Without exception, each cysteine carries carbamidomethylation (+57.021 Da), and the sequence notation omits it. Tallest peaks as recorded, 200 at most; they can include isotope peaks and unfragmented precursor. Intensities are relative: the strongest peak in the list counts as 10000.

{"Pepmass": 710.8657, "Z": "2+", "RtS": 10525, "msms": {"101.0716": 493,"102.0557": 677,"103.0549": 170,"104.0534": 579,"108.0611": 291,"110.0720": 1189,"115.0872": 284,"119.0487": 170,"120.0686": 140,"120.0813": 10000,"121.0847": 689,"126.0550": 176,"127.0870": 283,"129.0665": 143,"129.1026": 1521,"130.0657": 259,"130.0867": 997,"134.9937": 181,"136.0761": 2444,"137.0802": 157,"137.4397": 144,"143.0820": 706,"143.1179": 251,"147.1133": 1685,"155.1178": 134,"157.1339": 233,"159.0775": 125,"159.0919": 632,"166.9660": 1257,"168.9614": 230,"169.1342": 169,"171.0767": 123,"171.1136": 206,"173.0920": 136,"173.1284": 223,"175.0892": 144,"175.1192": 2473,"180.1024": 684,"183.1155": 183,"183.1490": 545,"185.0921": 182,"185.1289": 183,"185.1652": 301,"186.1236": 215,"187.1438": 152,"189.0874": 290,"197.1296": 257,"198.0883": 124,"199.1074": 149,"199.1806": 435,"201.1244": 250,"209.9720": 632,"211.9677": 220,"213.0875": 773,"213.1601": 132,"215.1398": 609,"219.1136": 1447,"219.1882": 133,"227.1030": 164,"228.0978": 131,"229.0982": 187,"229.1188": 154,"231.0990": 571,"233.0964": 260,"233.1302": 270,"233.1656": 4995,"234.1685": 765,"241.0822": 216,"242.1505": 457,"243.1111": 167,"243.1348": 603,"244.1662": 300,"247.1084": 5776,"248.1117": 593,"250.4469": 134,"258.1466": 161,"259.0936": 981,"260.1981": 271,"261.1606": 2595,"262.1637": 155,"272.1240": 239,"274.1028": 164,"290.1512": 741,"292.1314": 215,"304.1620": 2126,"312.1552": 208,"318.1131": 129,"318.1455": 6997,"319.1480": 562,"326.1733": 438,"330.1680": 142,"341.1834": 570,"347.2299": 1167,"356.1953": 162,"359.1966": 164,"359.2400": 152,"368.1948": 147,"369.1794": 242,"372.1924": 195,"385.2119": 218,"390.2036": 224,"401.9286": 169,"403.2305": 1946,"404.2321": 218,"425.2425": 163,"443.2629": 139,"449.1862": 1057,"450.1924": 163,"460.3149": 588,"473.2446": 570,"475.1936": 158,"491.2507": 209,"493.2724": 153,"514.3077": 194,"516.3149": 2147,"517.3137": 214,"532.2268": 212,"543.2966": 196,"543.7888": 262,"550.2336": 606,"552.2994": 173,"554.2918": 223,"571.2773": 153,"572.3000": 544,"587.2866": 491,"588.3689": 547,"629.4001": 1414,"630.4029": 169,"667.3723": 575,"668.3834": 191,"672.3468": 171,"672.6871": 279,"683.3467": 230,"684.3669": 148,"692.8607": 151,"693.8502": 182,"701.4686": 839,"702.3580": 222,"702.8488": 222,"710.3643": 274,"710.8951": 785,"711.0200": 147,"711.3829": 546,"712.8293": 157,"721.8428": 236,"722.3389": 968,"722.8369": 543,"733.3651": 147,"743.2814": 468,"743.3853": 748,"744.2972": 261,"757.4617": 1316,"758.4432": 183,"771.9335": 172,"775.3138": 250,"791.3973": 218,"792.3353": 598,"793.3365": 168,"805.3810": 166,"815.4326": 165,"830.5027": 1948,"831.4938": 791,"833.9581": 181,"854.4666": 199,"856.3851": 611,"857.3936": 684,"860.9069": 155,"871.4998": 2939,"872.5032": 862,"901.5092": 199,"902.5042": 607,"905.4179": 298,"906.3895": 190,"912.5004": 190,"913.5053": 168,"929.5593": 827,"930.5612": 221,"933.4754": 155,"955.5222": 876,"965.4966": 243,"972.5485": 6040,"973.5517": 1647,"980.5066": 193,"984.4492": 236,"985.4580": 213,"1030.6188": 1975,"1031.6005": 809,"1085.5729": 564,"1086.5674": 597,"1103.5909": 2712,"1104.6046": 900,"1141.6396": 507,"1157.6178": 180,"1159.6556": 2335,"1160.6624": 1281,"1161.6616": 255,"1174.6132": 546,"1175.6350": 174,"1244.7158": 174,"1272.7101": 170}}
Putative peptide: [Formyl]-AFAMTNQILVER (confidence 0.85)
Modified residues: formylation on the N-terminus
Elemental formula: C62H101N17O19S
Explained intensity: 48%
Cleavages seen: 10 of 11
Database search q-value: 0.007
Protein: Carbamoyl-phosphate synthase [ammonia], mitochondrial (Cps1, Q8C196)
Location: 613-624
Species: Mus musculus
Assignments: 101.0716 imm. Q, 102.0557 imm. E, 104.0534 imm. M, 120.0813 imm. F, 121.0847 imm. F M+1, 175.1192 y1, 185.1652 int. LV-CO, 201.1244 int. VE-CO, 213.1601 int. LV, 219.1136 a2, 229.0982 b2-H2O, 229.1188 int. VE, 233.0964 int. MT, 242.1505 int. QI, 243.1111 int. NQ, 247.1084 b2, 248.1117 b2 M+1, 290.1512 a3, 304.1620 y2, 318.1455 b3, 319.1480 b3 M+1, 356.1953 int. NQI, 403.2305 y3, 404.2321 y3 M+1, 449.1862 b4, 450.1924 b4 M+1, 516.3149 y4, 517.3137 y4 M+1, 532.2268 b5-H2O, 543.2966 y9-H2O^2, 543.7888 y9-NH3^2, 550.2336 b5, 552.2994 y9^2, 629.4001 y5, 630.4029 y5 M+1, 702.3580 precursor-NH3^2, 757.4617 y6, 775.3138 b7-NH3, 792.3353 b7, 793.3365 b7 M+1, 854.4666 y7-NH3, 871.4998 y7, 872.5032 y7 M+1, 905.4179 b8, 955.5222 y8-NH3, 972.5485 y8, 973.5517 y8 M+1, 1085.5729 y9-H2O, 1086.5674 y9-NH3, 1103.5909 y9

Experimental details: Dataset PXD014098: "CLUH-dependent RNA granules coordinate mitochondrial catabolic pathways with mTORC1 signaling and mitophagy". Species: Mus musculus. Conditions of this sample: material: primary hepatocytes; genotype: liver-specific Cluh knockout. Protease used: trypsin. The spectra come from Q Exactive, and fragmentation was by HCD.